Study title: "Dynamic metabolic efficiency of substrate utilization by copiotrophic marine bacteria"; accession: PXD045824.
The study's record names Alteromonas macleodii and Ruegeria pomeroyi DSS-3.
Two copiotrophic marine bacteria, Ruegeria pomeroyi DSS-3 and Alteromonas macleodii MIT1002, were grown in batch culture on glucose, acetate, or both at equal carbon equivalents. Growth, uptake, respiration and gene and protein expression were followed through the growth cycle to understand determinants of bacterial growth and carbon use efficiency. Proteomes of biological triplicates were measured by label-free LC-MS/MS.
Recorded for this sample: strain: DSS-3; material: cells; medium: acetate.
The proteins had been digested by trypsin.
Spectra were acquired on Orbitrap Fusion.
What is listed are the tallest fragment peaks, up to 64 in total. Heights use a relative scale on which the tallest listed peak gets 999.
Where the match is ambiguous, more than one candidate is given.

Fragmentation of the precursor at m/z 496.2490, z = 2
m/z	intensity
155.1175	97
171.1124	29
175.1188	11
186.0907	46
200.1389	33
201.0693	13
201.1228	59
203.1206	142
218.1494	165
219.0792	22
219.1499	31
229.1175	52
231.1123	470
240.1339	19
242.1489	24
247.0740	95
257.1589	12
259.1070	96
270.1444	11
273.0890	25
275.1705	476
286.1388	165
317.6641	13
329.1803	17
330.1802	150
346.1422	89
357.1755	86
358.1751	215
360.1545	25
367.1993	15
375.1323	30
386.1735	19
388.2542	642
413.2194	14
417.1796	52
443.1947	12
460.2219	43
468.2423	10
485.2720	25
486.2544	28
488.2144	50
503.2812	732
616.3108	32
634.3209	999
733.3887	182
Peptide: [Gln->pyro-Glu]-QFVMDLGAK
Certainty: high
Modifications: cyclisation to pyroglutamate on the N-terminus
Calculated mass: 990.4845 Da
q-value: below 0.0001
Protein match: Crotonyl-CoA reductase (ccrA, Q5LXF6)
Location: 249-257
Taxon: Ruegeria pomeroyi
Measured neutral mass: 990.483 Da
Order taken from the database: Q1-F2, A8-K9
Marked peaks:
ion	m/z
internal LG	171.1124
y2-18	200.1389
y2-17	201.1228
y2	218.1494
internal MD-28	219.0792
internal DL	229.1175
a2	231.1123
internal LGA	242.1489
internal MD	247.0740
y3-18	257.1589
b2	259.1070
y3	275.1705
internal DLG	286.1388
y6^2	317.6641
a3	330.1802
internal VMD	346.1422
internal DLGA	357.1755
b3	358.1751
y7^2	367.1993
y4	388.2542
internal MDLG	417.1796
y5-18	485.2720
y5-17	486.2544
y5	503.2812
y6-18	616.3108
y6	634.3209
y7	733.3887